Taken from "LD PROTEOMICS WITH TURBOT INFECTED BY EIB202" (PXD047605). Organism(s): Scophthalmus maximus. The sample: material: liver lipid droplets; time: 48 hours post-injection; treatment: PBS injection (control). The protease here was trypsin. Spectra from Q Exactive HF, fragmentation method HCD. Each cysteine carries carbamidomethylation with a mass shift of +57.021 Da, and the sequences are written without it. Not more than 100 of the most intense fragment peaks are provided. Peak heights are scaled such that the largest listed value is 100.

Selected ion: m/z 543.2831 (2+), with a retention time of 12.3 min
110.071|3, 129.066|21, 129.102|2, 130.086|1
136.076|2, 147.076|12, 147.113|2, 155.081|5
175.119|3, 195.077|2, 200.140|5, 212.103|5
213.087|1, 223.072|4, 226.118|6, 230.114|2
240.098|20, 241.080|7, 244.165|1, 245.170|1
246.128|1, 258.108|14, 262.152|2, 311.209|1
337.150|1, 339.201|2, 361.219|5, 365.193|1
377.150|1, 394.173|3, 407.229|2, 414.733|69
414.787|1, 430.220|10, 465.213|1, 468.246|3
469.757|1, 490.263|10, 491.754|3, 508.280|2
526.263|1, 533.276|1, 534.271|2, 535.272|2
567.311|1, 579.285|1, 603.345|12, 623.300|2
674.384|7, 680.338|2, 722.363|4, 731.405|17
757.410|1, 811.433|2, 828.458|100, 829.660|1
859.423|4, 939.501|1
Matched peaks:
- y8, 828.458
- y8^2, 414.733
- internal GA, 129.066
- b2-H2O, 240.098
- y7, 731.405
- b2, 258.108
- y5, 603.345
- y4, 490.263
- y6, 674.384
- b2-NH3, 241.080
- internal QP, 226.118
- y3, 361.219
- internal PG, 155.081
- y1, 175.119
- b4-H2O, 394.173
- internal PGALE, 468.246
- a2, 230.114
- y2, 262.152
- y8-NH3, 811.433
- internal PGAL, 339.201
- internal PGALEV, 567.311
- b3-H2O, 337.150
- y9-H2O^2, 469.757
- b5-H2O, 465.213
What it could be: {"EQPGALEVSR": "99%"}
Chemical formula: C45H76N14O17; Matched intensity: 78%; Cleavages seen: 8 of 9; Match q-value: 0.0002; Protein's organism: Scophthalmus maximus; Neutral mass: 1084.552 Da; Residues whose order the peaks leave open: E1-Q2
Further peaks fit a co-eluting peptide: NIHVDTPYK [z=2] - y1 147.113, b3 365.193, y3 407.229, y4 508.280, b5 579.285, y5 623.300, b6 680.338